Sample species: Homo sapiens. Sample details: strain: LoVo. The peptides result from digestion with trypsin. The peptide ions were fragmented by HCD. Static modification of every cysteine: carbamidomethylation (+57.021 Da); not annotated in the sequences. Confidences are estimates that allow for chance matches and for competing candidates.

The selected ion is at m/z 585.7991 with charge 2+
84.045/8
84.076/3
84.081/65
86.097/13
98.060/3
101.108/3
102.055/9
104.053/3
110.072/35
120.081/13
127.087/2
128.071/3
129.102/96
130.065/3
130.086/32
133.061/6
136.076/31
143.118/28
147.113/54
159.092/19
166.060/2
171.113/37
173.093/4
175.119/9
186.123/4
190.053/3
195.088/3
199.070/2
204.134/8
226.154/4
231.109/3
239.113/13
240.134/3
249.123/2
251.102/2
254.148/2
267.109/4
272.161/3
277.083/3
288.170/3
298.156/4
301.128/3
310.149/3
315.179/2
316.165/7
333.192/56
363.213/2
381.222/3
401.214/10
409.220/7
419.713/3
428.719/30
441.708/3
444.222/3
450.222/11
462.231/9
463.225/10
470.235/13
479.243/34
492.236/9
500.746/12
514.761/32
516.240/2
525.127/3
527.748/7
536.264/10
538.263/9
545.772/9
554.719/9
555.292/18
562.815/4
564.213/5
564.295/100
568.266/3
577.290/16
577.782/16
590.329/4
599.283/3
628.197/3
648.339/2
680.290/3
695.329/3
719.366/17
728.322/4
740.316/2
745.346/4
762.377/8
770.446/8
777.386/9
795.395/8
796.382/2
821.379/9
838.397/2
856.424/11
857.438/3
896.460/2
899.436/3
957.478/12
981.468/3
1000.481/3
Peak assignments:
* 147.113 = y1
* 333.192 = y2
* 462.231 = y3
* 590.329 = y4
* 719.366 = y5
* 856.424 = y6
* 428.719 = y6++
* 957.478 = y7
* 479.243 = y7++
* 514.761 = y8++
* 838.397 = b7
* 129.102 = y1-H2O
* 130.086 = y1-NH3
* 315.179 = y2-H2O
* 316.165 = y2-NH3
* 444.222 = y3-H2O
* 470.235 = y7-H2O++
* 821.379 = b7-NH3
* 186.123 = a2
* 577.290 = precursor-NH3++
* 310.149 = internal ATH
* 84.045 = E-H2O immonium
* 84.081 = K-NH3 immonium
* 101.108 = K immonium
* 102.055 = E immonium
* 110.072 = H immonium
* 159.092 = W immonium
Sequence: [Carbamyl]-VATHEKEWK
Confidence: moderate, 75%
Could also be: VATHEK[Carbamyl]EWK - very low, 25%
The doubt is over which residue is modified.